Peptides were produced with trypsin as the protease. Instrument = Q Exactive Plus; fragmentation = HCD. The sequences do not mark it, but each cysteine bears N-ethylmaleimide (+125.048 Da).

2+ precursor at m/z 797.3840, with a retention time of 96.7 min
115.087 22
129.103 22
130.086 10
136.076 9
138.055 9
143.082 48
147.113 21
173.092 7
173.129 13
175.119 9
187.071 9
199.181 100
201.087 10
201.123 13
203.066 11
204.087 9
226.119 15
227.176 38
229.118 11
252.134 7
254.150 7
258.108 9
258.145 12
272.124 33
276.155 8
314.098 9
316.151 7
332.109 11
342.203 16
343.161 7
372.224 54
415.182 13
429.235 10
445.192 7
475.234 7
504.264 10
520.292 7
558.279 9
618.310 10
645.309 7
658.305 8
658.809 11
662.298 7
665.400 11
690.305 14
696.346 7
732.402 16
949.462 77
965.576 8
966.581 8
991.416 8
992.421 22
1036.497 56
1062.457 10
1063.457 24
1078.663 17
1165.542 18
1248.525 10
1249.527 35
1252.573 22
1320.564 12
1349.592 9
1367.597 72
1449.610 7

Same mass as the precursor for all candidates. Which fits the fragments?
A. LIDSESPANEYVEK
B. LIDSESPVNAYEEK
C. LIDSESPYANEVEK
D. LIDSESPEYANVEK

LIDSESPYANEVEK, option C. How many b and y ions match? 13 for A, 13 for B, 15 for C and 13 for D.

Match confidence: high
Fragment ions:
mz,ion
129.103,y1-18
130.086,y1-17
136.076,imm Y
147.113,y1
199.181,a2
201.123,internal ID-28
203.066,internal DS
227.176,b2
229.118,internal ID
258.145,y2-18
276.155,y2
314.098,internal DSE-18
316.151,internal IDS
332.109,internal DSE
342.203,b3
343.161,internal NEV
429.235,b4
445.192,internal IDSE
475.234,y8^2
504.264,y4
558.279,b5
618.310,y5
645.309,b6
949.462,y8
1036.497,y9
1165.542,y10
1252.573,y11
1349.592,y12-18
1367.597,y12